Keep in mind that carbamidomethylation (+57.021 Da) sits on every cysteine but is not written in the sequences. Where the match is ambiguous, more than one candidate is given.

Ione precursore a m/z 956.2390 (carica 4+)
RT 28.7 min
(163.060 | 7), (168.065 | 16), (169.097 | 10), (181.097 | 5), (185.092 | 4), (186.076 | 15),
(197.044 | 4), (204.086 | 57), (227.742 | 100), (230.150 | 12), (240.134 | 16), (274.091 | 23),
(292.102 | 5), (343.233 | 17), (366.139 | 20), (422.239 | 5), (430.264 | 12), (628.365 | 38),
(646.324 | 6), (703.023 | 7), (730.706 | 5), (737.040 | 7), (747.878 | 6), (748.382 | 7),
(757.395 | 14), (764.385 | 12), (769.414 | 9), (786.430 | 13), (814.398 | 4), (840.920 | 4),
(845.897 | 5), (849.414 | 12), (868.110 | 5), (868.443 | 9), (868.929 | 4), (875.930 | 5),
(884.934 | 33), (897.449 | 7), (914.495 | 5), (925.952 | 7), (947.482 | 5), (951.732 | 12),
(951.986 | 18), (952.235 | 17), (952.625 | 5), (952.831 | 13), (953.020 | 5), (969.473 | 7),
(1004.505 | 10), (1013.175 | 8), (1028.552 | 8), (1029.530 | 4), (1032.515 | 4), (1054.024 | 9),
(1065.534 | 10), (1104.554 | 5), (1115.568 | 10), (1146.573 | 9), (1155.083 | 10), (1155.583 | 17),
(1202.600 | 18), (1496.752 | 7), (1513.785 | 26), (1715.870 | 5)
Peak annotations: internal AP = 169.097 | internal SP = 185.092 | b2 = 230.150 | internal AAP = 240.134 | y3 = 343.233 | y4 = 430.264 | y6 = 628.365 | b20^3 = 646.324 | b22^3 = 703.023 | y15-H2O^2 = 748.382 | y15^2 = 757.395 | y8-NH3 = 769.414 | y8 = 786.430 | b17^2 = 849.414 | b18-H2O^2 = 875.930 | b18^2 = 884.934 | y9 = 914.495 | parent-H2O^4 = 951.732 | parent-NH3^4 = 951.986 | parent-NH3^4 M+1 = 952.235 | b21^2 = 1004.505 | b22^2 = 1054.024 | b33^3 = 1065.534 | b23^2 = 1104.554 | y11 = 1115.568 | b24-NH3^2 = 1146.573 | b24^2 = 1155.083 | b24^2 M+1 = 1155.583 | y12 = 1202.600 | y15-NH3 = 1496.752 | y15 = 1513.785 | y17 = 1715.870
Best candidate: TKPMASVTNAHTASTQAAPAAVTTPTLSSNQGTPTSPVK
Confidence: 90%
Molecular formula: C161H269N47O58S
Precursor error: +0.1 ppm
Share of listed intensity explained: 50%
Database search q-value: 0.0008

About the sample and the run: Proteins were cut into peptides with trypsin. The experiment used HCD for fragmentation.